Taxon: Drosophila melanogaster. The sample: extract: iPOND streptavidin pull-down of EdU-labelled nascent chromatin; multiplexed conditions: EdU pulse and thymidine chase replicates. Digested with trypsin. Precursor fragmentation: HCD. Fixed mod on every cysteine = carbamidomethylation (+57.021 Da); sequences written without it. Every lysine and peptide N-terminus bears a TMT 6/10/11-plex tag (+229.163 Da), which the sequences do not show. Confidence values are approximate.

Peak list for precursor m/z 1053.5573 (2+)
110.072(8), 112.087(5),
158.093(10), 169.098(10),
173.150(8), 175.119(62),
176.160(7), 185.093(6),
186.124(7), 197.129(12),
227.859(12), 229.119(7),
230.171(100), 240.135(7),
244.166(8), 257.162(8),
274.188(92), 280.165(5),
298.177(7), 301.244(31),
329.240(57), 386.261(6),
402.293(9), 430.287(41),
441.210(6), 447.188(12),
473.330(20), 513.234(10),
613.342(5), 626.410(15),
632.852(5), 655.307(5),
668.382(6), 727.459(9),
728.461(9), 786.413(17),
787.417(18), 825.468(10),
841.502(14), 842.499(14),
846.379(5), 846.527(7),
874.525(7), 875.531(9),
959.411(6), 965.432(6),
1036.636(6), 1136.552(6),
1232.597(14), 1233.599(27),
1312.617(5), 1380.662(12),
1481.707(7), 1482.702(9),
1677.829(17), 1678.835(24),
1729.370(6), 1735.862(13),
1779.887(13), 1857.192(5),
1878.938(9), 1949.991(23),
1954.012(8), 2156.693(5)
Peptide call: VTPVTFPYGEPTAQDVR 99%
Mods: only the fixed ones
Molecular formula: C93[13C]4H149N22[15N]O29
Protein: Large ribosomal subunit protein uL30m (mRpL30, Q8SYI9)
Location: 111-127
Protein's organism: Drosophila melanogaster
Measured neutral mass: 2105.100 Da
Stretches of unproven order: P3-V4, P7-E10, P11-D15
Fragment assignments: 112.087 Imm-R-17, 158.093 y1-17, 175.119 y1, 230.171 intact tag, 257.162 y2-17, 274.188 y2, 280.165 internal-TPV-18, 298.177 internal-TPV, 301.244 a1, 329.240 b1, 402.293 a2, 430.287 b2, 447.188 internal-PYGE, 513.234 internal-PTAQD, 626.410 b4, 727.459 b5, 786.413 y7, 846.527 a6, 874.525 b6, 1232.597 y11